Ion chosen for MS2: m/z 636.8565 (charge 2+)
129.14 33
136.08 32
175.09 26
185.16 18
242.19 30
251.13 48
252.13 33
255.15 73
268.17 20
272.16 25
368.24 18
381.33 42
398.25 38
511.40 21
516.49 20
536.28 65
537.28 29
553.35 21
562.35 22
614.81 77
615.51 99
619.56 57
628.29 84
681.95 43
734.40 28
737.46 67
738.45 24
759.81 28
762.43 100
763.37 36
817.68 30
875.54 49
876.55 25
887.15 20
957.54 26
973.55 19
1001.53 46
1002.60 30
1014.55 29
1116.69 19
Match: LQRLPEYTPR
Est. probability: 99%
Modifications: none; Explained intensity: 51%; Bonds covered: 6 of 9; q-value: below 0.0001; Organism: Mus musculus
Fragment ions:
- 136.08: immonium Y
- 175.09: y1
- 242.19: b2
- 255.15: y2-NH3
- 272.16: y2
- 398.25: b3
- 511.40: b4
- 516.49: y8++
- 536.28: y4
- 537.28: y4 M+1
- 737.46: b6
- 738.45: b6 M+1
- 762.43: y6
- 763.37: y6 M+1
- 875.54: y7
- 876.55: y7 M+1
- 973.55: a8
- 1001.53: b8
- 1002.60: b8 M+1
- 1014.55: y8-NH3

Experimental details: The origin of the sample is Mus musculus. Recorded for this sample: strain: TX1072 female embryonic stem cell line or derived clone; material: embryonic stem cell nuclear extract; extract: anti-FLAG immunoprecipitation, on-bead digest. Digestion protease: trypsin. MS/MS on Orbitrap Fusion, fragmentation by HCD. Fragment masses are of low resolution, good to about 0.5 m/z.